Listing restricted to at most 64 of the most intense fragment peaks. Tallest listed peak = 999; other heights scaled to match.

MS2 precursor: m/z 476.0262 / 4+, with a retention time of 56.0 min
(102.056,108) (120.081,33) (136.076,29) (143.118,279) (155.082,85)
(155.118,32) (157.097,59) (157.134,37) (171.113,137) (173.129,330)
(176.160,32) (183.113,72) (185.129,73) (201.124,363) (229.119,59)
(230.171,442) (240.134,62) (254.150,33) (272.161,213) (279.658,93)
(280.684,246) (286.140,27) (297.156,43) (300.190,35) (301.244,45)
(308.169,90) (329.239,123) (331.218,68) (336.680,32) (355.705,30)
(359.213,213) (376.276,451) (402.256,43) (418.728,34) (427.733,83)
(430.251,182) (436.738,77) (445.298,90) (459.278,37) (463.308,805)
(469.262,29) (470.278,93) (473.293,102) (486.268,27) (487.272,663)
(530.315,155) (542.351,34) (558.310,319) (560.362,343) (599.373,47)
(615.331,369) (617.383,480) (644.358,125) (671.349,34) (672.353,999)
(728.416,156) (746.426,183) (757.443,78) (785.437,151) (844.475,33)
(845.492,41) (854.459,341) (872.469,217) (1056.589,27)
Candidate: [+229.1629]-EAGAGGLSIAVEGPSK[+229.1629]
Assignment confidence: 99%
Mods: a TMT 6/10/11-plex tag on the N-terminus and a TMT 6/10/11-plex tag on K16
Theoretical neutral mass: 1900.0671 Da
Bond coverage: 14 of 15
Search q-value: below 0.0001
Neutral mass: 1900.076 Da
Order taken from the database: I9-A10
Ion assignments:
mz,ion
376.28,y1
463.31,y2
560.36,y3
280.68,y3++
617.38,y4
746.43,y5
845.49,y6
359.21,b1
430.25,b2
487.27,b3
558.31,b4
615.33,b5
672.35,b6
785.44,b7
872.47,b8
1056.59,b10
445.30,y2-H2O
542.35,y3-H2O
599.37,y4-H2O
300.19,y4-H2O++
728.42,y5-H2O
469.26,b3-H2O
854.46,b8-H2O
331.22,a1
402.26,a2
459.28,a3
530.32,a4
644.36,a6
757.44,a7
844.48,a8
143.12,int. GL-CO
155.08,int. GP
157.13,int. IA-CO
171.11,int. GL
173.13,int. LS-CO
183.11,int. LS-H2O
185.13,int. IA
201.12,int. LS
229.12,int. VE
254.15,int. SIA-H2O
272.16,int. SIA
286.14,int. VEG
102.06,Imm-E
230.17,whole tag

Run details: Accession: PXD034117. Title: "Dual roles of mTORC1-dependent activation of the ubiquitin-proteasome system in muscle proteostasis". In terms of species, the sample is from Mus musculus. Recorded for this sample: material: skeletal muscle. Proteolytic enzyme: trypsin. The measurements were made on Q Exactive HF.